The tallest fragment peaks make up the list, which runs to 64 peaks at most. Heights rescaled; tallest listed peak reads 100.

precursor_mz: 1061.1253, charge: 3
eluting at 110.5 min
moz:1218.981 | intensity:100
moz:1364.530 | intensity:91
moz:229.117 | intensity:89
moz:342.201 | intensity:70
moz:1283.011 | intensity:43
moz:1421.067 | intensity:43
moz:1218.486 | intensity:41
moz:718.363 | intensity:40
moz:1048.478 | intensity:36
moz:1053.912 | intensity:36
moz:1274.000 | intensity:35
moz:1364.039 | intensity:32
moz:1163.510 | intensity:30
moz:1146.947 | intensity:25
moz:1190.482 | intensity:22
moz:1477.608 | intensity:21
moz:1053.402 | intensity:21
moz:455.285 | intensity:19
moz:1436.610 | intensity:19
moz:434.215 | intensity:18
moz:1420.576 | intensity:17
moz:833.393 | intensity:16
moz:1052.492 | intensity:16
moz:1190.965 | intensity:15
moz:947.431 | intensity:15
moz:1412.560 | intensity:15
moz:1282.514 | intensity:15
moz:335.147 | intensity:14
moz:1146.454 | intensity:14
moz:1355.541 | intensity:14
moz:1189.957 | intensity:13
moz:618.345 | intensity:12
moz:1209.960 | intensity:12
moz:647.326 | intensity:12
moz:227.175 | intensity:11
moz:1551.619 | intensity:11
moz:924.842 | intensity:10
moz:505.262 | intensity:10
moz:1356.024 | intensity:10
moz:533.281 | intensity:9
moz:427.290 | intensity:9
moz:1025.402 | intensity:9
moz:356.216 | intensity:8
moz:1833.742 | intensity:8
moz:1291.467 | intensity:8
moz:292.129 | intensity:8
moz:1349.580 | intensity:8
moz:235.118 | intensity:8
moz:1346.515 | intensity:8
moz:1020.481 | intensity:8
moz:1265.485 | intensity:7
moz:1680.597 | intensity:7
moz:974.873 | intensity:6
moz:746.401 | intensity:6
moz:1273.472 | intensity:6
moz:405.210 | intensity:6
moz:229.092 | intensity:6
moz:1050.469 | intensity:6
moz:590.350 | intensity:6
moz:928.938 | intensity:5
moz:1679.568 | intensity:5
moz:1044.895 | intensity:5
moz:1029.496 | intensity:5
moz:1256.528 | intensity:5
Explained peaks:
y(2) 335.15
y(3) 434.22
y(4) 533.28
y(5) 647.33
y(6) 718.36
y(7) 833.39
y(8) 947.43
y(9) 1048.48
y(10) 1163.51
y(11) 1349.58
y(12) 1436.61
y(13) 1551.62
y(15)++ 924.84
y(18)++ 1053.40
y(19)++ 1146.45
y(20)++ 1189.96
y(21)++ 1218.49
y(22)++ 1282.51
y(23)++ 1364.04
y(24)++ 1420.58
b(2) 229.12
b(3) 342.20
b(4) 455.29
b(5) 618.35
b(6) 746.40
y(18)-NH3++ 1044.90
y(21)-NH3++ 1209.96
y(22)-NH3++ 1274.00
y(23)-NH3++ 1355.54
a(4) 427.29
a(5) 590.35
int(IL) 227.18
int(YQ) 292.13
int(EIL) 356.22
int(LYQ) 405.21
y(18)++ iso1 1053.91
y(19)++ iso1 1146.95
y(21)++ iso1 1218.98
y(22)++ iso1 1283.01
y(23)++ iso1 1364.53
y(24)++ iso1 1421.07
Possible peptides:
1. VEILYQGSWGTVC[Carbamidomethyl]DDSWDTNDANVVC[Carbamidomethyl]R + a sodium ion in place of a proton (+21.982 Da) (site open) (0.90)
From protein: Scavenger receptor cysteine-rich domain-containing protein DMBT1 (Dmbt1, Q60997) | Location: 337-363

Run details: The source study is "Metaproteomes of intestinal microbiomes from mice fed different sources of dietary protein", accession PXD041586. Study of how the source of dietary protein changes gut microbiota composition and function in mice, using metaproteomics of fecal samples. Conventional and germ-free C57BL/6J mice were fed a series of defined diets (soy, casein, brown rice, yeast, pea, egg white protein at 20% or 40%) for one week each, with feces collected at the end of each week. Recorded for this sample: strain: C57BL/6J; material: feces; treatment: 20% casein protein diet. Proteins were proteolysed with trypsin. MS/MS on Q Exactive HF, fragmentation by HCD.